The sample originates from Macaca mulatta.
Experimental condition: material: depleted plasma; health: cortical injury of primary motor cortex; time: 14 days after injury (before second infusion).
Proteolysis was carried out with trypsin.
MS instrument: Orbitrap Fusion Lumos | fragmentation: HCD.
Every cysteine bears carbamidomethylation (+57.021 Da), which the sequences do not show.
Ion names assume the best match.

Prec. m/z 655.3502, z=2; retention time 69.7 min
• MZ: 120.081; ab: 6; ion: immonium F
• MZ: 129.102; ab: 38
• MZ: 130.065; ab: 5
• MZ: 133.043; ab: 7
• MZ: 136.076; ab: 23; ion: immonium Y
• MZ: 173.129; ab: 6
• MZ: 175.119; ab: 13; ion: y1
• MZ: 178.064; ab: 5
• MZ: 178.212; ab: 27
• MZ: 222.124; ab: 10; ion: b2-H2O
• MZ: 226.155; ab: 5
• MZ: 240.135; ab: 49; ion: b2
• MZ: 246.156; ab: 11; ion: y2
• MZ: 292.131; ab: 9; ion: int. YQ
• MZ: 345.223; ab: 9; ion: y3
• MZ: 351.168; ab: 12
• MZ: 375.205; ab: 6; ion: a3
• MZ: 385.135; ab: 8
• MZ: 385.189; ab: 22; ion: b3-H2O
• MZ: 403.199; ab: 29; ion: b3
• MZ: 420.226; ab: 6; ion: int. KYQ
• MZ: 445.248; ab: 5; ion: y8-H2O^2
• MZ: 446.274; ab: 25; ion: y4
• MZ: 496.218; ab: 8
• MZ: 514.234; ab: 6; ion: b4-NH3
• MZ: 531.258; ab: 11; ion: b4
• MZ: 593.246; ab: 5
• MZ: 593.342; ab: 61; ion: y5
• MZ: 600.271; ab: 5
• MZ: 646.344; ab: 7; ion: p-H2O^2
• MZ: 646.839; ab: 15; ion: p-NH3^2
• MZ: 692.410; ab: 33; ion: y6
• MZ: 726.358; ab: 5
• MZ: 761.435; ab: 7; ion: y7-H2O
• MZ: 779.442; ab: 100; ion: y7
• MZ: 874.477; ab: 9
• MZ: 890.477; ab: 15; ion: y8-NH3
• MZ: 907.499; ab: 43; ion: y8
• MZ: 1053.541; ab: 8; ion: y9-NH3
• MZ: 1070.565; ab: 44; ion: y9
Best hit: [-17.0265]-QKYQSVFTVAR
ID confidence: 99%
Could also be: none in contention
PTMs: cyclisation to pyroglutamate on the N-terminus
Formula: C60H92N16O17
Theoretical neutral mass: 1308.6826 Da
Error: +2.5 ppm
Explained intensity: 80%
Bonds covered: 9 of 10
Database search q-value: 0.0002
Observed mass: 1308.686 Da